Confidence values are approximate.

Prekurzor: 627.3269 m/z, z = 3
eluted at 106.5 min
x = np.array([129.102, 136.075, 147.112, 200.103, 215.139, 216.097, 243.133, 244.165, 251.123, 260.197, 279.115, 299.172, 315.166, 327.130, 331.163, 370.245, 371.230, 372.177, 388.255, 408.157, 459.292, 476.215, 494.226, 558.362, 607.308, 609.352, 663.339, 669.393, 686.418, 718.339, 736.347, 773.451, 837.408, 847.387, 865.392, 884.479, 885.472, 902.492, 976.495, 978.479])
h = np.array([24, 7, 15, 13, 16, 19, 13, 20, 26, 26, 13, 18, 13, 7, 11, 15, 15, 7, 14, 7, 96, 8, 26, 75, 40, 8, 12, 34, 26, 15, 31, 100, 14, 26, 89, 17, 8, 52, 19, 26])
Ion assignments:
  147.112 y1
  260.197 y2
  388.255 y3
  459.292 y4
  558.362 y5
  686.418 y6
  773.451 y7
  902.492 y8
  331.163 b3
  494.226 b4
  607.308 b5
  736.347 b6
  865.392 b7
  978.479 b8
  129.102 y1-H2O
  370.245 y3-H2O
  371.230 y3-NH3
  669.393 y6-NH3
  884.479 y8-H2O
  885.472 y8-NH3
  476.215 b4-H2O
  718.339 b6-H2O
  847.387 b7-H2O
  200.103 internal AQ
  215.139 internal IE-CO
  216.097 internal SQ
  243.133 internal IE
  299.172 internal QVA
  315.166 internal SQV
  372.177 internal IEE
  136.075 Imm-Y
Match: SDKYIEELESQVAQLK
Match probability: 0.99
Mods: none
Molecular formula: C82H134N20O30
Theoretical neutral mass: 1878.9575 Da
Mass error: +0.7 ppm
Intensity explained: 88%
Cleavages seen: 13 of 15
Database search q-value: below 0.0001
From protein: ORC ubiquitin ligase 1 (OBI1, Q5W0B1)
Protein positions: 243-258
Taxon: Homo sapiens
Measured neutral mass: 1878.959 Da
Order not fixed by the main ion series: S1-K3

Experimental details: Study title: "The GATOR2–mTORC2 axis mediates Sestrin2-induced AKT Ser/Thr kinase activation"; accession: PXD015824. Taxonomy: Homo sapiens. Sample conditions: strain: HepG2; material: cell lysate; extract: anti-Flag pull-down; time: 24 h after adenovirus. Proteins were digested with trypsin. The instrument in this experiment was Orbitrap Fusion; ions were fragmented by HCD.